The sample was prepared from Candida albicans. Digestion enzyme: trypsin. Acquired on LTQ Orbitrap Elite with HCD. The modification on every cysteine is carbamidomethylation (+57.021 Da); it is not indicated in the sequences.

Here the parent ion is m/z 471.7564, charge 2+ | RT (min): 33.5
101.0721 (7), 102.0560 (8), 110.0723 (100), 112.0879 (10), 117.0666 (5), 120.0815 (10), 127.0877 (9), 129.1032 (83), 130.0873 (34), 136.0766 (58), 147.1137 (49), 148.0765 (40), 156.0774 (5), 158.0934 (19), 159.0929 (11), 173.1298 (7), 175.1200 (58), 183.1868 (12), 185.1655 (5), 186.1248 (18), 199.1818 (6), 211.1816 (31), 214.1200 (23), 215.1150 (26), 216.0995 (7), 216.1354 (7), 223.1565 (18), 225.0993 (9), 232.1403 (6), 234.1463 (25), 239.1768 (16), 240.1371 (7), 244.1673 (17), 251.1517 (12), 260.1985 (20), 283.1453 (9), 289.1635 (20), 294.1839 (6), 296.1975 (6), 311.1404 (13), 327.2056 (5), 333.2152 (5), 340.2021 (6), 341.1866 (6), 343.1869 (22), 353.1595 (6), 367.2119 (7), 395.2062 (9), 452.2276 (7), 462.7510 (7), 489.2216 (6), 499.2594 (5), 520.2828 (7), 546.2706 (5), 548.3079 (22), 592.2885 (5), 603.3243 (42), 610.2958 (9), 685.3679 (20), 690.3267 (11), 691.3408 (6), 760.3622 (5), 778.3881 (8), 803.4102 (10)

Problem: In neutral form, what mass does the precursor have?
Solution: Take the m/z, subtract 1.00728, multiply what remains by 2, and you get 941.498 Da.

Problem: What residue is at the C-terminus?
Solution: Lysine, symbol K.

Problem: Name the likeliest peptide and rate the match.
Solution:
* GSIHSQVSK: 0.99

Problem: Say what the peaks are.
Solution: 101.07 imm Q, 110.07 imm H, 117.07 a2, 129.10 y1-H2O, 130.09 y1-NH3, 147.11 y1, 216.14 y2-H2O, 234.15 y2, 240.14 b3-H2O, 333.22 y3, 343.19 y6^2, 353.16 int(HSQ), 367.21 a4, 395.21 b4, 452.23 int(HSQV), 462.75 prec-H2O^2, 548.31 y5, 592.29 b6-H2O, 610.30 b6, 685.37 y6, 778.39 b8-H2O

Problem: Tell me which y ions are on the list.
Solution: y1, y2, y3, y5 and y6.

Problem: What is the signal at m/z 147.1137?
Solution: The ion at m/z 147.1137 is y1, corresponding to the last residue (K), charge 1+.

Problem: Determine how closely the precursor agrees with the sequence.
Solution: The computed m/z is 471.7538; the error is therefore +5.5 ppm.